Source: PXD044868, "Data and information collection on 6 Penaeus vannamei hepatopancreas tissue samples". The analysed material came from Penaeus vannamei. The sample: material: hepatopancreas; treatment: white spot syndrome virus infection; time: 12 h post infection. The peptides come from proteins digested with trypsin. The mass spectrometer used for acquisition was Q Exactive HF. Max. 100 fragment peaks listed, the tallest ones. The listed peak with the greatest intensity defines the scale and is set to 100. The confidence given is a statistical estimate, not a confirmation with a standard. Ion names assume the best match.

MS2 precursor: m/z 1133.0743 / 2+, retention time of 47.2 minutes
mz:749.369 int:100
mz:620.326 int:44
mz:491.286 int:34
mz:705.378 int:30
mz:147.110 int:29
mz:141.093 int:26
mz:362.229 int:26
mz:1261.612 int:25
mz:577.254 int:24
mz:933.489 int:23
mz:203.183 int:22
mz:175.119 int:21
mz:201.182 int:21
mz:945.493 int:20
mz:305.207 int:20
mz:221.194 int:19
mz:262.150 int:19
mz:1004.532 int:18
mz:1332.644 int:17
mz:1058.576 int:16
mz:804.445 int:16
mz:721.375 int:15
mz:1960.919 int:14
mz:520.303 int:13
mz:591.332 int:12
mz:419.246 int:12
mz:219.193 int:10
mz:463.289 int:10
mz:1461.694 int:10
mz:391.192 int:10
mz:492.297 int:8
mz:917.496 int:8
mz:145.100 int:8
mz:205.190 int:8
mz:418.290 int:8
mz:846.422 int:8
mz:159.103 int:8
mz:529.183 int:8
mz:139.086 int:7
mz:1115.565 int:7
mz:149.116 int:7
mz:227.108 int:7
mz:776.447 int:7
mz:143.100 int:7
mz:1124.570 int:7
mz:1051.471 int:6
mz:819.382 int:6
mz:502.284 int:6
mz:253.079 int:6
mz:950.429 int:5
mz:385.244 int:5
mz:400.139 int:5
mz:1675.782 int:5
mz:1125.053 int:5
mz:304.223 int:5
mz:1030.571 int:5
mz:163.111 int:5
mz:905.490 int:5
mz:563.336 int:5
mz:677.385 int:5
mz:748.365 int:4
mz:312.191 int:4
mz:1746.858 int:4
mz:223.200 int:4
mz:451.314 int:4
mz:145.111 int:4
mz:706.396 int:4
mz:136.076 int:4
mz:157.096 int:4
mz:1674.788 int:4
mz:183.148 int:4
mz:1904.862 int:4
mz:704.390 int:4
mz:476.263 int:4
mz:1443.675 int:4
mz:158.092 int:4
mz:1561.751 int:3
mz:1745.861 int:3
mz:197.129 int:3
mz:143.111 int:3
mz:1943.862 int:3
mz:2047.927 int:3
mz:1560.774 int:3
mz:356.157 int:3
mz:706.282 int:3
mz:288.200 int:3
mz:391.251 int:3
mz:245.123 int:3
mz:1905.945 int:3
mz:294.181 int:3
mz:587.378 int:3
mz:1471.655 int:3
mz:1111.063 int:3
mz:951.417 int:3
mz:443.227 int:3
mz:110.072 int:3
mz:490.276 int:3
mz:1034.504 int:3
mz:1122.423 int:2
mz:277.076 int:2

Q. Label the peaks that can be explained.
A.
* 175.119 = y1 +R
* 262.150 = y2 +S
* 391.192 = y3 +E
* 577.254 = y5 +GE
* 819.382 = y7 +IE
* 950.429 = y8 +M
* 1051.471 = y9 +T
* 1261.612 = y11 +PL
* 1332.644 = y12 +A
* 1461.694 = y13 +E
* 1560.774 = y14 +V
* 1674.788 = y15 +N
* 1745.861 = y16 +A
* 362.229 = b1 +(itraq8)-G
* 520.303 = b3 +GT
* 591.332 = b4 +A
* 705.378 = b5 +N
* 804.445 = b6 +V
* 933.489 = b7 +E
* 1004.532 = b8 +A
* 158.092 = y1-17
* 245.123 = y2-17
* 1443.675 = y13-18
* 502.284 = b3-18
* 677.385 = a5
* 1124.570 = precursor-17^2
* 294.181 = internal-PLT-18
* 312.191 = internal-PLT
* 1675.782 = y15 isotope
* 1746.858 = y16 isotope

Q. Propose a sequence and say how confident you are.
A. (itraq8)-GGTANVEAPLTMIEGEESR 99%

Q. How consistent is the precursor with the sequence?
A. Compared with the calculated m/z (1133.0703), the error amounts to +3.5 ppm.

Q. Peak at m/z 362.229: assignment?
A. The peak at m/z 362.229 belongs to b1, i.e. the first residue (G), charge 1+.

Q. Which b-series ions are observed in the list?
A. b1, b3, b4, b5, b6, b7 and b8.

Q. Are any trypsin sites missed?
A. No.